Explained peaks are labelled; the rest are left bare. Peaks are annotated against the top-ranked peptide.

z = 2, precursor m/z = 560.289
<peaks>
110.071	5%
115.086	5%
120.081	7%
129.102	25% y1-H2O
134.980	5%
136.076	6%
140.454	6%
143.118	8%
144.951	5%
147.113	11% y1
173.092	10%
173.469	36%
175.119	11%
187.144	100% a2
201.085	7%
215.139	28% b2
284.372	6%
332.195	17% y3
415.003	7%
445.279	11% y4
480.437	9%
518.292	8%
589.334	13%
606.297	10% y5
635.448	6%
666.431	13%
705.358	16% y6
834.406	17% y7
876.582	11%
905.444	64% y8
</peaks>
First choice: TLAEVC[Carboxymethyl]LGQK (prob. 0.99)
Mods: carboxymethylation on C6; Intensity explained: 62%; Bonds covered: 7 of 9; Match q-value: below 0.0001; Protein: Desmoglein-2 (DSG2, Q14126); Species: Homo sapiens; Residues the ladder does not order: T1-L2, G8-Q9

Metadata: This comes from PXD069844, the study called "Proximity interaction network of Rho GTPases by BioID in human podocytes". The sample under study is from Homo sapiens. Sample conditions: material: immortalized podocytes, streptavidin pulldown. Protease for the digest: trypsin. Instrument of acquisition: Orbitrap Fusion.